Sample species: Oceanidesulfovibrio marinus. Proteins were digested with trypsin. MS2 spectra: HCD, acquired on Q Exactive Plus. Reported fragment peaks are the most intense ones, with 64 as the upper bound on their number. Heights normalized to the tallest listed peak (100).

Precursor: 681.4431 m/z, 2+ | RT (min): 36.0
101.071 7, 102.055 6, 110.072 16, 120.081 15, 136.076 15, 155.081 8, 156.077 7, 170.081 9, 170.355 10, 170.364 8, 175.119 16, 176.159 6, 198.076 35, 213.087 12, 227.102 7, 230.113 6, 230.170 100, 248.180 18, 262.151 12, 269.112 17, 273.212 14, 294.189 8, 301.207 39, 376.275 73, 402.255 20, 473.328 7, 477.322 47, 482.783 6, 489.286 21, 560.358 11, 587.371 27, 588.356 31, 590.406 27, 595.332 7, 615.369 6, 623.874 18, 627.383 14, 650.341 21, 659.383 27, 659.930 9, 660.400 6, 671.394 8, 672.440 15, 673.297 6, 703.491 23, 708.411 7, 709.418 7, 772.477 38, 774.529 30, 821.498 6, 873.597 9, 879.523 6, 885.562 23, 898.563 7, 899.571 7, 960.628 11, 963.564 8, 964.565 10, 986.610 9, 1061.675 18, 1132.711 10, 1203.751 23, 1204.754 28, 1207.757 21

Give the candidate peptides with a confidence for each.
(tmt)-ATSVALITK(tmt)
Chance of being right: 0.99

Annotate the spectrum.
* 230.170 = intact tag
* 273.212 = a1
* 301.207 = b1
* 376.275 = y1
* 402.255 = b2
* 477.322 = y2
* 489.286 = b3
* 560.358 = a4
* 588.356 = b4
* 590.406 = y3
* 672.440 = precursor-18^2+
* 703.491 = y4
* 772.477 = b6
* 774.529 = y5
* 873.597 = y6
* 885.562 = b7
* 960.628 = y7
* 986.610 = b8
* 1061.675 = y8

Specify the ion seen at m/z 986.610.
The ion at m/z 986.610 is b8, corresponding to the first 8 residues (ATSVALIT), charge 1+.